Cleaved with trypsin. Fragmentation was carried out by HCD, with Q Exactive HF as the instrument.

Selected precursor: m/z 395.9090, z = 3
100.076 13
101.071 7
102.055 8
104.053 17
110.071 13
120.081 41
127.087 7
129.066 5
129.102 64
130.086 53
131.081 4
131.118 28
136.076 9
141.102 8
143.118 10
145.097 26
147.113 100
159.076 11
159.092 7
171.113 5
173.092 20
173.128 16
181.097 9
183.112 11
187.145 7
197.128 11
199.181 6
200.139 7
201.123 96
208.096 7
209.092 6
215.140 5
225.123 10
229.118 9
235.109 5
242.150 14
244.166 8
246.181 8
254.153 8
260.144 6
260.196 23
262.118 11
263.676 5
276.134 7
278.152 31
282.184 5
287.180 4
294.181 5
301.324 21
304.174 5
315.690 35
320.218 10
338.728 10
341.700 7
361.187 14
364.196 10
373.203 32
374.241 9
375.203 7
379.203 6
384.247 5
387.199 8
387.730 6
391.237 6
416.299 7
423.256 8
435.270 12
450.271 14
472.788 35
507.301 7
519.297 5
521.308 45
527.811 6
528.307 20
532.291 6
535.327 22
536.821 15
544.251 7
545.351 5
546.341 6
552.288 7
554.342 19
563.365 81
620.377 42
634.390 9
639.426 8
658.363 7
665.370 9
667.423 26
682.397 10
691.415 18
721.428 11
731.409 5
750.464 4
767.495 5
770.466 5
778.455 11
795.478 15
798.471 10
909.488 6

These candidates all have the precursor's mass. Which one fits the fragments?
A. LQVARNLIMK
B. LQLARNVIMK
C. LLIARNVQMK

A fits best.

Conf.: high
Assigned peaks: 101.071 [Imm-Q] | 104.053 [Imm-M] | 129.102 [y1-H2O+] | 130.086 [y1-NH3+] | 147.113 [y1+] | 225.123 [b2-NH3+] | 242.150 [b2+] | 260.144 [y2-H2O+] | 278.152 [y2+] | 341.700 [b6++] | 387.730 [y6++] | 391.237 [y3+] | 423.256 [y7++] | 472.788 [y8++] | 528.307 [y9-NH3++] | 536.821 [y9++] | 665.370 [b6-NH3+] | 682.397 [b6+] | 778.455 [b7-NH3+] | 795.478 [b7+]